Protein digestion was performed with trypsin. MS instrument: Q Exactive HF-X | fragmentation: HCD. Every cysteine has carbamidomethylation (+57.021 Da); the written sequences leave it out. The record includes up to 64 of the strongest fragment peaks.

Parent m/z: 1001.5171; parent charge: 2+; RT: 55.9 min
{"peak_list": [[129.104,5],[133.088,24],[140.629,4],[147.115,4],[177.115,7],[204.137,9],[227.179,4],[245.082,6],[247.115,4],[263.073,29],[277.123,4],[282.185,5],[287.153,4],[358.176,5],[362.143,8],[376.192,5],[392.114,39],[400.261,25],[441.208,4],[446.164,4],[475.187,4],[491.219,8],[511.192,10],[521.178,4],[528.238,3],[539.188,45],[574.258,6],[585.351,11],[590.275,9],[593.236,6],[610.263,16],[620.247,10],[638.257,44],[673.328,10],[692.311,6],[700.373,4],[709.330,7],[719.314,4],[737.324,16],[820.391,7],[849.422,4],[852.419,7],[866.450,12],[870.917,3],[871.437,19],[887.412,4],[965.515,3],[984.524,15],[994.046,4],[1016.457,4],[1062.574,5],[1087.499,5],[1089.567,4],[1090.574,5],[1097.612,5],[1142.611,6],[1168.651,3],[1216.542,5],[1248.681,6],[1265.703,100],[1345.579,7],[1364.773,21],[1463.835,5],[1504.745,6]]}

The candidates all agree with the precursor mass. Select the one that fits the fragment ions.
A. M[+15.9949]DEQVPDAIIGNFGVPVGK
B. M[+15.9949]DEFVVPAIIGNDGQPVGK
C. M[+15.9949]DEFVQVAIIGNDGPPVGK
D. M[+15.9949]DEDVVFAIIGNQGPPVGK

B, M[+15.9949]DEFVVPAIIGNDGQPVGK. Count the b and y ions that match: 5 for A, 16 for B, 9 for C and 5 for D.

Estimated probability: 0.99
Labelled peaks: 147.115 [y1 +K], 204.137 [y2 +G], 400.261 [y4 +PV], 700.373 [y7 +DGQ], 871.437 [y9 +GN], 984.524 [y10 +I], 1097.612 [y11 +I], 1168.651 [y12 +A], 1265.703 [y13 +P], 1364.773 [y14 +V], 1463.835 [y15 +V], 263.073 [b2 +M[+15.9949]D], 392.114 [b3 +E], 539.188 [b4 +F], 638.257 [b5 +V], 737.324 [b6 +V], 129.104 [y1-H2O], 1248.681 [y13-NH3], 475.187 [b4-CH4SO], 521.178 [b4-H2O], 574.258 [b5-CH4SO], 620.247 [b5-H2O], 673.328 [b6-CH4SO], 719.314 [b6-H2O], 887.412 [b8-H2O], 511.192 [a4], 610.263 [a5], 709.330 [a6], 227.179 [int(II)], 245.082 [int(DE)], 277.123 [int(EF)], 282.185 [int(PAI)], 376.192 [int(EFV)], 491.219 [int(DEFV)]